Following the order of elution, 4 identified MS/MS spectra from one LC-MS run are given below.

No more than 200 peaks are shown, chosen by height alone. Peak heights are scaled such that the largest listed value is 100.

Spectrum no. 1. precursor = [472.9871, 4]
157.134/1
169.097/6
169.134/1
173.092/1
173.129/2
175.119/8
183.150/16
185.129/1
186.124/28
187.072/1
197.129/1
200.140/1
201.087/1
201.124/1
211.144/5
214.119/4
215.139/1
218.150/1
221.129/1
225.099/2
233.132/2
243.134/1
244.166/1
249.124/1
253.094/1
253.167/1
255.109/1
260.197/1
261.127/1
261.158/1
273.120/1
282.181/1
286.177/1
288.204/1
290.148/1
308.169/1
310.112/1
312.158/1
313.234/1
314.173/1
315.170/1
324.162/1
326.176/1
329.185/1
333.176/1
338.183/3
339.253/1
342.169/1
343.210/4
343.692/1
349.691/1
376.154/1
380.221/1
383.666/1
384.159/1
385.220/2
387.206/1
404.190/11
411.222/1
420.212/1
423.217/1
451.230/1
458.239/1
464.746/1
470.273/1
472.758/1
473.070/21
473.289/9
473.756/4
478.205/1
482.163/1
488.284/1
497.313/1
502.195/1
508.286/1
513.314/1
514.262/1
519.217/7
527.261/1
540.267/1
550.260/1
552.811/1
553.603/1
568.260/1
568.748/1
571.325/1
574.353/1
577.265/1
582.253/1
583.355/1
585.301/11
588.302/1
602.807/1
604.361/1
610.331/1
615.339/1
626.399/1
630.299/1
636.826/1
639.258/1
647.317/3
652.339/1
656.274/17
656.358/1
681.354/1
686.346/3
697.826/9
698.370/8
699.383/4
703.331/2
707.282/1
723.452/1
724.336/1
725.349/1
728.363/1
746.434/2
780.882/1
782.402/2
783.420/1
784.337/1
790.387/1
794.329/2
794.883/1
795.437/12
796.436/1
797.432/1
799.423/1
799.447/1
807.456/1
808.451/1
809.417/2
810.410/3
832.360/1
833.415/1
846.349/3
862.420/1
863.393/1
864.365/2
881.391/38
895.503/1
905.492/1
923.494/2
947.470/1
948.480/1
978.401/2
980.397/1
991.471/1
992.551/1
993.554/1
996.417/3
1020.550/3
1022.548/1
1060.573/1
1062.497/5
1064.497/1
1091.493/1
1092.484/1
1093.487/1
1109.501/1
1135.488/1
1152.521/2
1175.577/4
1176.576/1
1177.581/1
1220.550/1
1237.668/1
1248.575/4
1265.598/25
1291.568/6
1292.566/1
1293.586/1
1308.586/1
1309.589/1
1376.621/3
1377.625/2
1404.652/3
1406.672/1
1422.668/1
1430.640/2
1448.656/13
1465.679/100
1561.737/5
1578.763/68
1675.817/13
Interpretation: NVPLAELRDPQHDNDR, 0.99
Calculated monoisotopic mass: 1887.9187 Da
Matched intensity: 68%
Bonds covered: 14 of 15
Ion assignments:
175.119	y1
290.148	y2
404.190	y3
519.217	y4
656.274	y5
784.337	y6
881.391	y7
996.417	y8
1152.521	y9
1265.598	y10
697.826	y11 2+
1465.679	y12
1578.763	y13
1675.817	y14
214.119	b2
273.120	y2-NH3
502.195	y4-NH3
383.666	y6-H2O 2+
384.159	y6-NH3 2+
864.365	y7-NH3
978.401	y8-H2O
1135.488	y9-NH3
1248.575	y10-NH3
1376.621	y11-H2O
1448.656	y12-NH3
724.336	y12-H2O 2+
1561.737	y13-NH3
780.882	y13-H2O 2+
186.124	a2
157.134	internal LA-CO
169.134	internal VP-CO
173.092	internal AE-CO
183.150	internal PL-CO
185.129	internal LA
197.129	internal VP
201.087	internal AE
211.144	internal PL
215.139	internal EL-CO
225.099	internal HD-CO
243.134	internal EL
253.094	internal HD
282.181	internal PLA
314.173	internal LAE
385.220	internal LRD
411.222	internal PLAE
470.273	internal AELR
478.205	internal DPQH
482.163	internal HDND
514.262	internal ELRD
1377.625	y11-H2O isotope

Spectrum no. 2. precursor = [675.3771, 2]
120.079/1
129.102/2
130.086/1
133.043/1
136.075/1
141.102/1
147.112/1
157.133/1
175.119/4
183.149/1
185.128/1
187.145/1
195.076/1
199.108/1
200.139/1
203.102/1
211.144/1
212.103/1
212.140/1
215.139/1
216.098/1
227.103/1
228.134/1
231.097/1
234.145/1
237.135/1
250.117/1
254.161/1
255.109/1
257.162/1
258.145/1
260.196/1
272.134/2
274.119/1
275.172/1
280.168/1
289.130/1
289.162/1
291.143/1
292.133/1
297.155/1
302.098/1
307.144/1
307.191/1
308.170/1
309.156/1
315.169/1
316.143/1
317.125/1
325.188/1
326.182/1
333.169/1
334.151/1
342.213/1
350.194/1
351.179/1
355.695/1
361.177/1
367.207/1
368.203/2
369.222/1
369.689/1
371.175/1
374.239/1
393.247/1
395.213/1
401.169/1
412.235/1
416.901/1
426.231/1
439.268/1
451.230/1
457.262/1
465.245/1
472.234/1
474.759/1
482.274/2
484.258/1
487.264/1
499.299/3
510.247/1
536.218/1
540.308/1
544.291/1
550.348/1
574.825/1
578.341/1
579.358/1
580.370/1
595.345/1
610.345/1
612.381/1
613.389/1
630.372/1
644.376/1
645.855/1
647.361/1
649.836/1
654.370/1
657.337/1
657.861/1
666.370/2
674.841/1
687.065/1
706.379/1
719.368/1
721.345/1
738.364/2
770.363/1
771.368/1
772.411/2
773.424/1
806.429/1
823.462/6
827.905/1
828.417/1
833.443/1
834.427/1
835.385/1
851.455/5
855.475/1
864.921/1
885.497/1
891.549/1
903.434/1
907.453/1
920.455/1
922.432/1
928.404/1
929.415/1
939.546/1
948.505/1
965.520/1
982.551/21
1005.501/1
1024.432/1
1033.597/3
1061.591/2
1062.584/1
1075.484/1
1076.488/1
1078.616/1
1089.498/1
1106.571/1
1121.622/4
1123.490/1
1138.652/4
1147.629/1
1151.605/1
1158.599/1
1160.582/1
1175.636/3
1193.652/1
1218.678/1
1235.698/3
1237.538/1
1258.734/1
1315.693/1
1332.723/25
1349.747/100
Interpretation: NPRPIC(+57.02)IPINR, 0.99
Calculated monoisotopic mass: 1348.7398 Da
Matched intensity: 71%
Bonds covered: 10 of 10
Ion assignments:
175.119	y1
289.162	y2
499.299	y4
612.381	y5
772.411	y6
885.497	y7
982.551	y8
1138.652	y9
1235.698	y10
212.103	b2
368.203	b3
578.341	b5
738.364	b6
369.689	b6 2+
851.455	b7
426.231	b7 2+
948.505	b8
474.759	b8 2+
1061.591	b9
1175.636	b10
272.134	y2-NH3
482.274	y4-NH3
965.520	y8-NH3
1121.622	y9-NH3
1218.678	y10-NH3
195.076	b2-NH3
350.194	b3-H2O
351.179	b3-NH3
721.345	b6-NH3
361.177	b6-NH3 2+
833.443	b7-H2O
834.427	b7-NH3
1158.599	b10-NH3
550.348	a5
823.462	a7
1033.597	a9
666.370	prec-H2O 2+
1349.747	prec
325.188	internal PIN
371.175	internal PIC(+57.02)
484.258	internal PIC(+57.02)I
133.043	immonium C(cam)
613.389	y5 isotope

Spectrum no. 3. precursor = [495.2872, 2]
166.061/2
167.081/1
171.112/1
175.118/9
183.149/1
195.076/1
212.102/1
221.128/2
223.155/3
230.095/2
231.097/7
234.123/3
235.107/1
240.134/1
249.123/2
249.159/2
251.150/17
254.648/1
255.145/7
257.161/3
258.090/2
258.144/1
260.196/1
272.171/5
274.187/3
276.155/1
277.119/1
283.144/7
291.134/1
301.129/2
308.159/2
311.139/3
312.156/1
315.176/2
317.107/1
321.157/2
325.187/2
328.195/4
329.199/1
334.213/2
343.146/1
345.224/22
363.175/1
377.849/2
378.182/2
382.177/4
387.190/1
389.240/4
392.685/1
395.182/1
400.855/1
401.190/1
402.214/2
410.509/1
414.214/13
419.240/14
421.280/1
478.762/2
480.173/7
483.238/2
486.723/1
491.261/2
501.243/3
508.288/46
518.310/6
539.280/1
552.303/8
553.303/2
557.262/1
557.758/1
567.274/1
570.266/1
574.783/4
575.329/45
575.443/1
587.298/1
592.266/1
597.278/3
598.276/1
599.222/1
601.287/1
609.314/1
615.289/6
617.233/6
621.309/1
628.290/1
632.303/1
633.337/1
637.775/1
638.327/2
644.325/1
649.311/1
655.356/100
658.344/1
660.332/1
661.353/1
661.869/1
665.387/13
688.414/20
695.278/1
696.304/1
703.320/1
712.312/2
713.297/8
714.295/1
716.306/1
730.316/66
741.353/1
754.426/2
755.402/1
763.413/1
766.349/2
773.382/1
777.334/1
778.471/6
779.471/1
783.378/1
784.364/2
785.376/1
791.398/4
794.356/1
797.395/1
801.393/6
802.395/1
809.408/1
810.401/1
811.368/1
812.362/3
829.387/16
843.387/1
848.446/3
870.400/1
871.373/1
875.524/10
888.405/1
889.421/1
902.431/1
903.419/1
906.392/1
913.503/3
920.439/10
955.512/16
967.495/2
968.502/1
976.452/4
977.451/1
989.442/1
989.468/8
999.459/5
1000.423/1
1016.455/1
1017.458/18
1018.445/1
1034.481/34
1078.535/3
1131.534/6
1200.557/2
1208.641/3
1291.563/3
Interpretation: NPLLYIEK, 0.90
Calculated monoisotopic mass: 988.5593 Da
Matched intensity: 7%
Bonds covered: 6 of 7
Ion assignments:
276.155	y2
389.240	y3
552.303	y4
665.387	y5
778.471	y6
875.524	y7
212.102	b2
325.187	b3
258.144	y2-H2O
195.076	b2-NH3
308.159	b3-NH3
553.303	y4 isotope
779.471	y6 isotope
Likely co-fragmented peptide: LHYSNDVFYAVR (3+, m/z 495.25): y1 175.118, b2 251.150, y2 274.187, y3 345.224, b3 414.214, b4 501.243, y4 508.288, b5 615.289, y5 655.356, b6 730.316, y6 754.426, b7 829.387, b8 976.452

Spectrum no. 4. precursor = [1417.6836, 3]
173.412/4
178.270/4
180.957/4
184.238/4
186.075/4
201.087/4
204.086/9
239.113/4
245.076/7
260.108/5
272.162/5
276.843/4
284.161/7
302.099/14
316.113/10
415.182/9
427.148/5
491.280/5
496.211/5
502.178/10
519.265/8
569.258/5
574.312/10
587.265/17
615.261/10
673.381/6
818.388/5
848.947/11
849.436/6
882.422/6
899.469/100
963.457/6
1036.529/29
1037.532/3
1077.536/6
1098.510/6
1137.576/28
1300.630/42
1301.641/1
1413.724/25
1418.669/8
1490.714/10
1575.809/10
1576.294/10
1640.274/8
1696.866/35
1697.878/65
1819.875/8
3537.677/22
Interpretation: AEDEGIVC(+57.02)VEGIAGGPVHIDYNC(+57.02)VPSVIYTHPEVGWVGR, 0.90
Calculated monoisotopic mass: 4250.0201 Da
Matched intensity: 75%
Bonds covered: 13 of 38
Ion assignments:
574.312	y5
673.381	y6
899.469	y8
1036.529	y9
1137.576	y10
1300.630	y11
1413.724	y12
1696.866	y15
848.947	y15 2+
3537.677	y32
201.087	b2
316.113	b3
502.178	b5
615.261	b6
427.148	b4-H2O
587.265	a6
239.113	internal TH
245.076	internal ED
284.161	internal VPS
302.099	internal DEG
415.182	internal DEGI
1037.532	y9 isotope
1301.641	y11 isotope
1697.878	y15 isotope

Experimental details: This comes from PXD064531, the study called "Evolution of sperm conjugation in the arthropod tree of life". Cleaved with trypsin. Run on Orbitrap Fusion Lumos.